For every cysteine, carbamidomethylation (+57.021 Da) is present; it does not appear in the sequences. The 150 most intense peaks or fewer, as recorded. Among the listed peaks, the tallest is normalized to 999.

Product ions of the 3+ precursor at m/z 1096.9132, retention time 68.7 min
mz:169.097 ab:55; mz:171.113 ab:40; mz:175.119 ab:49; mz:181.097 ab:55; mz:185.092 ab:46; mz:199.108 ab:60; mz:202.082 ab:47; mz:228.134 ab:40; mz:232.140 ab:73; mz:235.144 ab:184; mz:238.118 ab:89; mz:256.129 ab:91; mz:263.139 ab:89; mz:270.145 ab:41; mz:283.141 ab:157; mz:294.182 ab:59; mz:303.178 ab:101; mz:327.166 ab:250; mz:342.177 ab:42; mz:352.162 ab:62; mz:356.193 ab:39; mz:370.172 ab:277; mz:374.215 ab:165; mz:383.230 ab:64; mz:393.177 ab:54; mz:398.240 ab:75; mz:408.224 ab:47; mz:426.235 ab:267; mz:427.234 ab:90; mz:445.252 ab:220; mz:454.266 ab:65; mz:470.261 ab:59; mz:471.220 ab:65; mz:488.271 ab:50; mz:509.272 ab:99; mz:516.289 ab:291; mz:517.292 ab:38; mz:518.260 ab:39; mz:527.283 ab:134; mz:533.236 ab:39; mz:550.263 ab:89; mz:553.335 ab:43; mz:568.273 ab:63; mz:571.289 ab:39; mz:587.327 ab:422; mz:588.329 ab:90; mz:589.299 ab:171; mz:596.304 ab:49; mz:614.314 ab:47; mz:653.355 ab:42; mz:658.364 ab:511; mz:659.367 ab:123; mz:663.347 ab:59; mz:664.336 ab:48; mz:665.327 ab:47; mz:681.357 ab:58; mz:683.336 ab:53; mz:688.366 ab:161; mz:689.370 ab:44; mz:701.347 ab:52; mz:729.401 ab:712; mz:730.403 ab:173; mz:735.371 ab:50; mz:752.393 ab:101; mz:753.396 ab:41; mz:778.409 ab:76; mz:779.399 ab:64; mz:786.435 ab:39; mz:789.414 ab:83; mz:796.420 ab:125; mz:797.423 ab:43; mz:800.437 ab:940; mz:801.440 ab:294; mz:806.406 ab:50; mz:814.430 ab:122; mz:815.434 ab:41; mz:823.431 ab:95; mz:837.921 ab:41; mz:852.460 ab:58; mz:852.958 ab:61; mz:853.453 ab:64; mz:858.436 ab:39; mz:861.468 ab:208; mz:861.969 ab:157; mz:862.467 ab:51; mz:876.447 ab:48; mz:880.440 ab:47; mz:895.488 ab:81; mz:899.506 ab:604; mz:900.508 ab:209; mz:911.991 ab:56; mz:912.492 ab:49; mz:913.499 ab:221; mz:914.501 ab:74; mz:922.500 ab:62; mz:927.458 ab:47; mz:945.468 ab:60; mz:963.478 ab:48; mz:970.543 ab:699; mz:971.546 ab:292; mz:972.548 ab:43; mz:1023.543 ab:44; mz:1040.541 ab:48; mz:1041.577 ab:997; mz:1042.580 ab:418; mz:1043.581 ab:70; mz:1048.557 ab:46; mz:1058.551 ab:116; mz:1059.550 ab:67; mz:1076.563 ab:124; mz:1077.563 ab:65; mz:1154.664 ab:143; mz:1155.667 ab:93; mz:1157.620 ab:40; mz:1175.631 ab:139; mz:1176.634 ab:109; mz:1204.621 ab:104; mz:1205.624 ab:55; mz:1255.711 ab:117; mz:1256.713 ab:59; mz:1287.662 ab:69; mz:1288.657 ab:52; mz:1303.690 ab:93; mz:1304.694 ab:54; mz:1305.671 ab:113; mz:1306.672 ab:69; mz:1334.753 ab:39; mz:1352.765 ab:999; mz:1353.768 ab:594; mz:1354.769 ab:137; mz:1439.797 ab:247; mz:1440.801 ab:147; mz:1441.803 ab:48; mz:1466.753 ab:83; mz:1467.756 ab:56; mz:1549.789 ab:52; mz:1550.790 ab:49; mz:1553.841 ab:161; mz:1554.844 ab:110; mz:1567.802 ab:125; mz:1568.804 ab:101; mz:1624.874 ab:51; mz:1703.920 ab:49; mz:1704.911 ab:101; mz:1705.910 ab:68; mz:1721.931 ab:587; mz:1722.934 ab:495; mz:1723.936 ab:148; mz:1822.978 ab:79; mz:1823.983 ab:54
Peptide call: YVPSAAVTSSLVQYTPANSPTIAAVAAAAAAAAGR (confident)
Monoisotopic mass: 3287.7150 Da | Precursor mass error: +0.8 ppm | Protein match: RNA helicase (mahe, Q9W3M7) | Organism: Drosophila melanogaster
Interpreted peaks: 169.097 [internal PA]; 171.113 [internal AV]; 175.119 [y1]; 181.097 [internal TP-H2O]; 185.092 [internal PS]; 199.108 [internal TP]; 202.082 [internal NS]; 228.134 [internal VQ]; 232.140 [y2]; 235.144 [a2]; 238.118 [internal PSA-H2O]; 256.129 [internal PSA]; 263.139 [b2]; 270.145 [internal TPA]; 283.141 [internal PAN]; 303.178 [y3]; 327.166 [internal PSAA]; 370.172 [internal PANS]; 374.215 [y4]; 383.230 [internal PTIA]; 393.177 [internal QYT]; 426.235 [internal PSAAV]; 445.252 [y5]; 454.266 [internal PTIAA]; 516.289 [y6]; 517.292 [y6 iso1]; 518.260 [b5]; 527.283 [internal PSAAVT]; 553.335 [internal PTIAAV]; 568.273 [internal PANSPT]; 571.289 [b6-H2O]; 587.327 [y7]; 588.329 [y7 iso1]; 589.299 [b6]; 658.364 [y8]; 659.367 [y8 iso1]; 688.366 [b7]; 689.370 [b7 iso1]; 729.401 [y9]; 730.403 [y9 iso1]; 789.414 [b8]; 800.437 [y10]; 801.440 [y10 iso1]; 852.460 [y20-H2O++]; 852.958 [y20-H2O++ iso1]; 853.453 [y20-H2O++ iso2]; 858.436 [b9-H2O]; 861.468 [y20++]; 861.969 [y20++ iso1]; 862.467 [y20++ iso2]; 876.447 [b9]; 899.506 [y11]; 900.508 [y11 iso1]; 911.991 [y21++]; 912.492 [y21++ iso1]; 945.468 [b10-H2O]; 963.478 [b10]; 970.543 [y12]; 971.546 [y12 iso1]; 972.548 [y12 iso2]; 1041.577 [y13]; 1042.580 [y13 iso1]; 1043.581 [y13 iso2]; 1048.557 [y23-H2O++]; 1058.551 [b11-H2O]; 1059.550 [b11-H2O iso1]; 1076.563 [b11]; 1077.563 [b11 iso1]; 1154.664 [y14]; 1155.667 [y14 iso1]; 1157.620 [b12-H2O]; 1175.631 [b12]; 1176.634 [b12 iso1]; 1255.711 [y15]; 1256.713 [y15 iso1]; 1303.690 [b13]; 1304.694 [b13 iso1]; 1334.753 [y16-H2O]; 1352.765 [y16]; 1353.768 [y16 iso1]; 1354.769 [y16 iso2]; 1439.797 [y17]; 1440.801 [y17 iso1]; 1441.803 [y17 iso2]; 1466.753 [b14]; 1467.756 [b14 iso1]; 1549.789 [b15-H2O]; 1550.790 [b15-H2O iso1]; 1553.841 [y18]; 1554.844 [y18 iso1]; 1567.802 [b15]; 1568.804 [b15 iso1]; 1624.874 [y19]; 1703.920 [y20-H2O]; 1704.911 [y20-NH3]; 1705.910 [y20-NH3 iso1]; 1721.931 [y20]; 1722.934 [y20 iso1]; 1723.936 [y20 iso2]; 1822.978 [y21]; 1823.983 [y21 iso1]

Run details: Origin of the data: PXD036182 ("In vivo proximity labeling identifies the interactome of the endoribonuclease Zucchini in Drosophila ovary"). Sample: Drosophila melanogaster. The sample: material: ovary; genotype: transgenic Zucchini-TurboID; treatment: bait: Zucchini-TurboID; extract: streptavidin-enriched biotinylated peptides. Cleavage enzyme: trypsin. Note that the data were acquired on Orbitrap Eclipse with HCD fragmentation.